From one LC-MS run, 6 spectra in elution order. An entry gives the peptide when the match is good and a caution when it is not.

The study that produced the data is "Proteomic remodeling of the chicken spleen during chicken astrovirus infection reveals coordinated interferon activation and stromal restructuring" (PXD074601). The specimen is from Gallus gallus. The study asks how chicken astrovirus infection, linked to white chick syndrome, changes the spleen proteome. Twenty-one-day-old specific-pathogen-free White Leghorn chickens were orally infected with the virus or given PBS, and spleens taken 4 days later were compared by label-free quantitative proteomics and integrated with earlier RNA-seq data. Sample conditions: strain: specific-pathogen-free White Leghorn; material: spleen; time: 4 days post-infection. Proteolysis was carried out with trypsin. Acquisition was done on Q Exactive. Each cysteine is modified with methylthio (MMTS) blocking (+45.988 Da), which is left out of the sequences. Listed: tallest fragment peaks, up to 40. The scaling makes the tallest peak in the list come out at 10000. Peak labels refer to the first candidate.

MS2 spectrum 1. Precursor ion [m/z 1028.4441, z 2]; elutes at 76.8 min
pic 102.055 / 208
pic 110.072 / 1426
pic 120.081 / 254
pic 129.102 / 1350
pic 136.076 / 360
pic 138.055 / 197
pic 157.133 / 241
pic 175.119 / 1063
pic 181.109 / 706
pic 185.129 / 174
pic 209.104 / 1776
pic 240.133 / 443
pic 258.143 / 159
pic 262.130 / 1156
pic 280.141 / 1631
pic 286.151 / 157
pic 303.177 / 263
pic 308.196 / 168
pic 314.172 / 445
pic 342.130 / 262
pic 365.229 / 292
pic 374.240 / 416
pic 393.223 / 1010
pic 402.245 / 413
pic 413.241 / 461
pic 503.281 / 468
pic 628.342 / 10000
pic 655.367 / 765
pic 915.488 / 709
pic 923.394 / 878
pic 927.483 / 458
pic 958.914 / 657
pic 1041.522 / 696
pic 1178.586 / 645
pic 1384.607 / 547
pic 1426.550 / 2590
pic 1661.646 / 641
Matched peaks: 175.119 = y1 +R | 303.177 = y2 +Q | 402.245 = y3 +V | 628.342 = y5 +PE | 927.483 = y8 +AID | 1041.522 = y9 +N | 1178.586 = y10 +H | 1384.607 = y12 +GC | 1661.646 = y14 +CQ | 923.394 = y16(2+) +AI | 958.914 = y17(2+) +A | 209.104 = b2 +HA | 280.141 = b3 +A | 393.223 = b4 +I | 1426.550 = b13 | 286.151 = y2-NH3 | 262.130 = b3-H2O | 181.109 = a2 | 365.229 = a4 | 157.133 = AI-CO internal | 185.129 = AI internal | 342.130 = DPE internal | 102.055 = imm. E | 110.072 = imm. H
Proposed peptide: HAAICQGCHNAIDPEVQR selected as M+2, 0.99

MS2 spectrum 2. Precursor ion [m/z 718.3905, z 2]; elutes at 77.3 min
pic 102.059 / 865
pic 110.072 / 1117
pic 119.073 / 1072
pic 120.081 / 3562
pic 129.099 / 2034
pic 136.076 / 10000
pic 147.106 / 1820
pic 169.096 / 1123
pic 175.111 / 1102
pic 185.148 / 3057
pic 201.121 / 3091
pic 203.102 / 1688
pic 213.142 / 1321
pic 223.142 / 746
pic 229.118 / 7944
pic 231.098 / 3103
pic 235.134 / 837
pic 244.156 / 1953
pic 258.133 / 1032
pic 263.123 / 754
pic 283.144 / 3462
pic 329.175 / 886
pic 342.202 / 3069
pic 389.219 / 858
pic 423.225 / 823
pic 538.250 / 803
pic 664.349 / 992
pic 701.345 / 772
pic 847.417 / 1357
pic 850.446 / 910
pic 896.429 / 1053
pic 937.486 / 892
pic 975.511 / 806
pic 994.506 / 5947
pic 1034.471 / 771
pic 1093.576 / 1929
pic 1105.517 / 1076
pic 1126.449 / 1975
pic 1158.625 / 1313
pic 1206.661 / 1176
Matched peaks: 664.349 = y6 | 850.446 = y8 +SV | 937.486 = y9 +S | 994.506 = y10 +G | 1093.576 = y11 +V | 1206.661 = y12 +L | 229.118 = b2 +VE | 342.202 = b3 +L | 201.121 = a2
Proposed peptide: VELVGSSVSSTLEK selected as M+1, 0.90

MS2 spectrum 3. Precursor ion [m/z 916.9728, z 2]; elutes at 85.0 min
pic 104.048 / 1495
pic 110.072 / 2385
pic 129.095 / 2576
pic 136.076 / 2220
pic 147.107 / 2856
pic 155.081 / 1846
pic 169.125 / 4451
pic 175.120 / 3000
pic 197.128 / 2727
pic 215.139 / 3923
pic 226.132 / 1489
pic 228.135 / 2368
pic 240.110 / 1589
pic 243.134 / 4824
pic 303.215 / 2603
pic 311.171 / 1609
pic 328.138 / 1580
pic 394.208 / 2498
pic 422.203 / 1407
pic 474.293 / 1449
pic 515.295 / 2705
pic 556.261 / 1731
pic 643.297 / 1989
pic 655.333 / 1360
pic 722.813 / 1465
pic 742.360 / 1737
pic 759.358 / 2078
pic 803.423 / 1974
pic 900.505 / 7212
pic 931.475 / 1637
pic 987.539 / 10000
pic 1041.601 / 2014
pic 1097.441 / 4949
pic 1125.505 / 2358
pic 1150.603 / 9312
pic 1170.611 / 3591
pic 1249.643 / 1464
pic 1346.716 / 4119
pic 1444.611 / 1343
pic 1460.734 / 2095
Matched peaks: 474.293 = y4 | 900.505 = y8 | 987.539 = y9 +S | 1150.603 = y10 +Y | 1346.716 = y12 +PV | 243.134 = b2 +LE | 215.139 = a2 | 155.081 = GP internal | 197.128 = PV internal | 311.171 = GGPV internal | 556.261 = PTEVE internal | 655.333 = PTEVEV internal | 136.076 = imm. Y
Proposed peptide: LEEGGPVYSPTEVEVVK selected as M+1, 0.99

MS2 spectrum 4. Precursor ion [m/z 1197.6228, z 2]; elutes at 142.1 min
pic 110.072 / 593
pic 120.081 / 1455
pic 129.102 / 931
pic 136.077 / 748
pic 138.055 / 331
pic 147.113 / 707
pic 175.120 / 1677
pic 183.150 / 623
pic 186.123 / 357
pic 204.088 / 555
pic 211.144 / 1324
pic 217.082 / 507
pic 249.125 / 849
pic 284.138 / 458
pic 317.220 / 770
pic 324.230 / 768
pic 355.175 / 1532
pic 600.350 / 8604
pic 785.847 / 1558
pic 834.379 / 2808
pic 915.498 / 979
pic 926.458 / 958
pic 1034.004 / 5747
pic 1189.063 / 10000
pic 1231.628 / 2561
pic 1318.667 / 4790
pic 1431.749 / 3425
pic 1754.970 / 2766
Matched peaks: 147.113 = y1 +K | 317.220 = y3 +AV | 600.350 = y5 +PW | 915.498 = y8 +SDI | 1231.628 = y12 | 1318.667 = y13 +S | 1431.749 = y14 +L | 1754.970 = y17 +PLL | 249.125 = b2 +FT | 129.102 = y1-H2O | 183.150 = PL-CO internal | 211.144 = PL internal | 217.082 = TD internal | 284.138 = PW internal | 324.230 = PLL internal | 355.175 = PWA internal | 120.081 = imm. F
Proposed peptide: FTDTSSPLLLSGTASSDIPWAVK selected as M+1, 0.90

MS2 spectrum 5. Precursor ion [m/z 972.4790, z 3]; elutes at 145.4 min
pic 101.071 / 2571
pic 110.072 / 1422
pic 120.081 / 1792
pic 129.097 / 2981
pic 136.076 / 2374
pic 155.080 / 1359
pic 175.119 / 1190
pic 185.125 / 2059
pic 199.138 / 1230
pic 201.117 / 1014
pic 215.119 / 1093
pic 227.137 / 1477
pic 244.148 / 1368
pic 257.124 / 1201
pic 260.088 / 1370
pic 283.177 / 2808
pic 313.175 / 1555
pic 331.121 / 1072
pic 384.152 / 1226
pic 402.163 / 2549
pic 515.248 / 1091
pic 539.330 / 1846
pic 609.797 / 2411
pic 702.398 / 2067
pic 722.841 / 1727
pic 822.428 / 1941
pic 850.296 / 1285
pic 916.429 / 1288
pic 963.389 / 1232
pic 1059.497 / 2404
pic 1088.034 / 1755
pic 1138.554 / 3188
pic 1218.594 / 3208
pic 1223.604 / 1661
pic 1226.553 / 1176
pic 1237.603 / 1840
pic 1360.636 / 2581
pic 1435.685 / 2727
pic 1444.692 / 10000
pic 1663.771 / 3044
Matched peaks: 175.119 = y1 +R | 822.428 = y6 | 1218.594 = y10 | 609.797 = y10(2+) | 1444.692 = y12 +PE | 722.841 = y12(2+) | 101.071 = imm. Q | 110.072 = imm. H | 120.081 = imm. F | 136.076 = imm. Y
Proposed peptide: LAQQPLSLAGCEVIPEPSPDHLYSFR selected as M+2, 0.40; else LAQ[Deamidated]QPLSLAGCEVIPEPSPDHLYSFR selected as M+1, 0.10; else LAQQ[Deamidated]PLSLAGCEVIPEPSPDHLYSFR selected as M+1, 0.10; else anything else, 0.40
The extra dalton could be deamidation or an isotope peak.

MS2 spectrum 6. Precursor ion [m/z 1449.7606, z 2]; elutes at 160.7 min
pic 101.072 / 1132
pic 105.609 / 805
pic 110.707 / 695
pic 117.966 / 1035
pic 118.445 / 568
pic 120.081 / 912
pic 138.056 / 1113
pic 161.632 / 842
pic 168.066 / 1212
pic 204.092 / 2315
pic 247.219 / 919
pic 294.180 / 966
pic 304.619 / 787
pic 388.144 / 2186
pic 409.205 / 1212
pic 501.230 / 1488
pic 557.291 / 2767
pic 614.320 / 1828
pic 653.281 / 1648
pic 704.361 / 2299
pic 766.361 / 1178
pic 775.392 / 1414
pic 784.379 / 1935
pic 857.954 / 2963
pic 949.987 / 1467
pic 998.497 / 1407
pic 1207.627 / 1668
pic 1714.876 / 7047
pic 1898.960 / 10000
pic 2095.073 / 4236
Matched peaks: 557.291 = y5 | 704.361 = y6 +F | 775.392 = y7 +A | 1207.627 = y11 | 1714.876 = y16 | 857.954 = y16(2+) | 1898.960 = y18 +PS | 949.987 = y18(2+) | 2095.073 = y20 +PV | 614.320 = b6 | 998.497 = b10 | 784.379 = b8-H2O | 294.180 = PVP internal | 388.144 = GSQD internal | 409.205 = PPVD internal | 101.072 = imm. Q | 120.081 = imm. F
Proposed peptide: IIGSQDSTPVPSPPVDVATFLAFPSPEK selected as M+2, 0.90